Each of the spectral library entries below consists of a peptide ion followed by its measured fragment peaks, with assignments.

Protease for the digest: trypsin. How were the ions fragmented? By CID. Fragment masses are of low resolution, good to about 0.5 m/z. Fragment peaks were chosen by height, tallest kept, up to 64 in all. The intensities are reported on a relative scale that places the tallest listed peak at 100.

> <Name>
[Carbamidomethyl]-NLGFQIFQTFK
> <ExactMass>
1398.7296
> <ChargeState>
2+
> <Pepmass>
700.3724
m/z | rel_int | ion
----- | ----- | -----
257.11 | 30 | a2
285.05 | 46 | b2
294.12 | 9 | y2
325.10 | 7 | b3-NH3
395.06 | 16 | y3
489.11 | 11 | b4
490.23 | 9 | 
523.17 | 23 | y4
524.34 | 11 | 
600.12 | 10 | b5-NH3
615.07 | 13 | 
617.21 | 13 | b5
618.26 | 9 | 
619.63 | 8 | 
634.06 | 7 | 
639.70 | 11 | 
647.59 | 12 | 
654.60 | 29 | 
656.76 | 10 | 
667.01 | 8 | 
669.35 | 12 | 
670.25 | 51 | y5
671.17 | 17 | y5 13C
673.41 | 20 | 
674.32 | 29 | 
677.78 | 9 | 
680.45 | 10 | 
685.49 | 16 | 
686.35 | 10 | 
688.15 | 11 | 
691.60 | 32 | precursor-H2O^2
692.34 | 22 | 
713.08 | 10 | 
714.33 | 8 | 
728.96 | 7 | 
730.20 | 14 | b6
745.57 | 12 | 
756.94 | 10 | 
766.27 | 8 | y6-NH3
783.16 | 13 | 
784.51 | 9 | 
788.08 | 7 | 
799.22 | 23 | 
799.93 | 19 | 
802.40 | 7 | 
806.03 | 24 | 
830.16 | 15 | 
849.30 | 7 | a7
850.30 | 9 | 
863.32 | 94 | 
864.28 | 17 | 
865.07 | 7 | 
877.35 | 9 | b7
911.38 | 33 | y7
912.40 | 16 | y7 13C
916.55 | 7 | 
977.19 | 7 | 
1005.39 | 10 | b8
1006.30 | 7 | b8 13C
1058.37 | 11 | y8
1059.44 | 10 | 
1115.47 | 100 | y9
1116.38 | 79 | y9 13C
1117.40 | 17 | 
Est. probability: 0.85